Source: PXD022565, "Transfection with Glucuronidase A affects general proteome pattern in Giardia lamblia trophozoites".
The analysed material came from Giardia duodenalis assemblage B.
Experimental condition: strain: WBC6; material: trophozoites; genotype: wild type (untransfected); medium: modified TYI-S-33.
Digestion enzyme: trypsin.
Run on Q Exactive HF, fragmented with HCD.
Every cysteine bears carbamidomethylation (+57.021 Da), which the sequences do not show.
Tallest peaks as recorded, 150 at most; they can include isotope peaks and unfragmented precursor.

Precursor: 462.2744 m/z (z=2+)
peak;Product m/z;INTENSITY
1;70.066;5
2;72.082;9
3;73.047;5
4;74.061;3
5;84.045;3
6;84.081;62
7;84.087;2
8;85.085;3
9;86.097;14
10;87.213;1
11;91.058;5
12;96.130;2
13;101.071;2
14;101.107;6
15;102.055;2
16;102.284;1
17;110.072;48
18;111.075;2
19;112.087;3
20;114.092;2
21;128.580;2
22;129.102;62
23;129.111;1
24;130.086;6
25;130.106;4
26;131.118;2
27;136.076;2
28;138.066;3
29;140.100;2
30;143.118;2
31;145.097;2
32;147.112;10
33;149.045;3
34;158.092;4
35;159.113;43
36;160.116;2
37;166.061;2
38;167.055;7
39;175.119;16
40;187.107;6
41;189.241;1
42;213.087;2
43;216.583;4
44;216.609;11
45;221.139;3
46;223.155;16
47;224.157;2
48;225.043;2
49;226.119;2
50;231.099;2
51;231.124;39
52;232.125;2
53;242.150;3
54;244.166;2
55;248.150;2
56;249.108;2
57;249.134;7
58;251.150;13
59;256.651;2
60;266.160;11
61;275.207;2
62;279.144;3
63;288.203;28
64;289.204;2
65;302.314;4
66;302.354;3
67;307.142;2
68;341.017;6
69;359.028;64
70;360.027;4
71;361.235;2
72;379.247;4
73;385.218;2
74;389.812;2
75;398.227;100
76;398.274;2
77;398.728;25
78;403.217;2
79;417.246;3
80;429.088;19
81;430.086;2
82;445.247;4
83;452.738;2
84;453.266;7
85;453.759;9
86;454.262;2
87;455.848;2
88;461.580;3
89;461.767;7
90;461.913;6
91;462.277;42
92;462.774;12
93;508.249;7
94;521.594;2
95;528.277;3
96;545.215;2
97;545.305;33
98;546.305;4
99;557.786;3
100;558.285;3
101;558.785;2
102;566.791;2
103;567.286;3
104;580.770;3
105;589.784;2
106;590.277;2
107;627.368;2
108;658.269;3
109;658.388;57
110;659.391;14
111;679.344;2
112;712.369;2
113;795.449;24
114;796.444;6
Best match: KHIQELR 99%
Mods: none | Formula: C40H70N14O11 | Theoretical neutral mass: 922.5348 Da | Precursor error: -0.7 ppm | Matched intensity: 57% | Bonds covered: 6 of 6 | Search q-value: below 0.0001 | Observed mass: 922.534 Da | Residues whose order the peaks leave open: none
Matched peaks:
84.045 → E-H2O immonium
84.081 → K-NH3 immonium
85.085 → K-NH3 immonium iso1
86.097 → L/I immonium
101.071 → Q immonium
101.107 → a1
102.055 → E immonium
110.072 → H immonium
111.075 → H immonium iso1
112.087 → R-NH3 immonium
158.092 → y1-NH3
175.119 → y1
223.155 → internal-HI-CO
224.157 → internal-HI-CO iso1
242.150 → internal-IQ
248.150 → b2-H2O
249.134 → b2-NH3
251.150 → internal-HI
266.160 → b2
288.203 → y2
289.204 → y2 iso1
361.235 → b3-H2O
379.247 → b3
398.227 → y6++
398.728 → y6++ iso1
417.246 → y3
453.266 → precursor-H2O++
453.759 → precursor-NH3++
454.262 → precursor-NH3++ iso1
462.277 → precursor++
462.774 → precursor++ iso1
508.249 → internal-HIQE
528.277 → y4-NH3
545.305 → y4
546.305 → y4 iso1
658.388 → y5
659.391 → y5 iso1
795.449 → y6